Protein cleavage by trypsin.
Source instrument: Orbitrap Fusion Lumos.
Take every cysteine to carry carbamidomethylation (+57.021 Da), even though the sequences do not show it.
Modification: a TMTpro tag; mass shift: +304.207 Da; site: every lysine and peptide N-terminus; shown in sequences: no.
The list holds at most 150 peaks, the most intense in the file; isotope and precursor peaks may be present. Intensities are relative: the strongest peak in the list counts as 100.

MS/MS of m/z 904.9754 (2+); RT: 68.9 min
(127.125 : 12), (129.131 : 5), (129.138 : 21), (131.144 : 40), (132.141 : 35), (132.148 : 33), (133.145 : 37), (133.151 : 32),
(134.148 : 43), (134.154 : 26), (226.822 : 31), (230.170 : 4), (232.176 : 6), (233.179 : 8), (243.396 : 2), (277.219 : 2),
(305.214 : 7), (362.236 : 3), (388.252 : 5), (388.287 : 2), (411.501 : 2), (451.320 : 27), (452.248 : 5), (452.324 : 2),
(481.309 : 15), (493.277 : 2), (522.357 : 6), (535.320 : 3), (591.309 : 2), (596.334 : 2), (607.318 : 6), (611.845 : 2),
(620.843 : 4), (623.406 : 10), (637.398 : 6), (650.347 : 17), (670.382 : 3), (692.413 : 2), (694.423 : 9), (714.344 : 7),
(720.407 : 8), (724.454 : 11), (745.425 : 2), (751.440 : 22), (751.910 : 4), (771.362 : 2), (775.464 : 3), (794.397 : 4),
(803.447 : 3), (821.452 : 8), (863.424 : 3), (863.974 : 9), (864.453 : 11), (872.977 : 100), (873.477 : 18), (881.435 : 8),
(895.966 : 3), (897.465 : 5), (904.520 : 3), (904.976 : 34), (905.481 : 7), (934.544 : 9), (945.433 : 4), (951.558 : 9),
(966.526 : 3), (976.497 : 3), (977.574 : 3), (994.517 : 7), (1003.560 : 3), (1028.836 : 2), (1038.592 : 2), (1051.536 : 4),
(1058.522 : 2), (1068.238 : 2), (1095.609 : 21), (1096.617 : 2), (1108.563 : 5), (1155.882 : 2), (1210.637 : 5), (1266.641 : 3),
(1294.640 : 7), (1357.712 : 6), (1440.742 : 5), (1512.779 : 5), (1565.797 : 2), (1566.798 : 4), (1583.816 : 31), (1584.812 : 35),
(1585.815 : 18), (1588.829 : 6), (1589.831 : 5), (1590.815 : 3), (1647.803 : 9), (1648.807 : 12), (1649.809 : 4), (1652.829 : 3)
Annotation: 872.977 precursor-CH4SO(2+), 134.148 reporter, 131.144 reporter, 133.145 reporter, 132.141 reporter, 904.976 precursor(2+), 132.148 reporter, 133.151 reporter, 451.320 y1, 134.154 reporter, 751.440 y4, 1095.609 y8, 129.138 reporter, 873.477 precursor-CH4SO(2+) M+1, 650.347 b3-CH4SO, 127.125 reporter, 951.558 y6, 934.544 y6-NH3, 694.423 y3, 881.435 b6-CH4SO, 305.214 tag ion, 905.481 precursor(2+) M+1, 994.517 b7-CH4SO, 1294.640 b10-CH4SO, 714.344 b3, 637.398 y2, 1357.712 y10, 1210.637 y9, 129.131 reporter, 1108.563 b9-CH4SO, 452.248 b1, 794.397 b5-CH4SO, 1051.536 b8-CH4SO, 945.433 b6, 895.966 precursor-H2O(2+), 535.320 b2-CH4SO, 452.324 y1 M+1, 771.362 b4, 1058.522 b7, 1038.592 y7, 1096.617 y8 M+1
Call: M[+15.9949]FDGSSIGGWK
How sure: 99%
Calculated mass: 1807.9424 Da
Error: -3.4 ppm
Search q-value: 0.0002
Order not shown by the fragments: none